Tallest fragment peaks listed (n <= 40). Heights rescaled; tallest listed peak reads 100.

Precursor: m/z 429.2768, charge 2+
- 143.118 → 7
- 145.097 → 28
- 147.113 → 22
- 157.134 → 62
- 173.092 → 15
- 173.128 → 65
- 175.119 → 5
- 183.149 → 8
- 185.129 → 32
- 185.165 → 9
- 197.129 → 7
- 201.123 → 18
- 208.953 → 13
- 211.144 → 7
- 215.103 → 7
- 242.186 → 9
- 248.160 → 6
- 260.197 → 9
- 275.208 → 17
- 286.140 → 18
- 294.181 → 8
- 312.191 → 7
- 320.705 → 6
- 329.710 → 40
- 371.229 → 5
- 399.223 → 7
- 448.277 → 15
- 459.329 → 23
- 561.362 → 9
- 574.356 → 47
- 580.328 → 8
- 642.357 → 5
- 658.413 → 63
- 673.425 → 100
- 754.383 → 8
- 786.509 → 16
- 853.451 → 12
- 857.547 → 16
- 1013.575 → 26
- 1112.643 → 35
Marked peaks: y1 +K = 147.11, y2 +K = 275.21, y4 +AL = 459.33, y5 +D = 574.36, y6 +V = 673.43, y7 +L = 786.51, b2 +AL = 185.13, b4 +VD = 399.22, a2 = 157.13, a4 = 371.23, p = 857.55, VDA internal = 286.14
Suggested sequence: ALVDALKK
How sure: 0.99
Calculated monoisotopic mass: 856.5382 Da; Error: +1.0 ppm; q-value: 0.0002; Protein match: Antiviral innate immune response receptor RIG-I (Rigi, Q6Q899); Location: 639-646

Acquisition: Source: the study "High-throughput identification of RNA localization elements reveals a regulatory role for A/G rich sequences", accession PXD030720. The sample originates from Mus musculus. Recorded for this sample: material: RNA pull-down eluate from differentiated neuronal cell lysate; extract: desthiobiotinylated RNA affinity purification. The digestion used trypsin. Spectrometer: Q Exactive HF. Peaks come from MaxQuant's processed lists, in which most multiply charged fragments are given as 1+.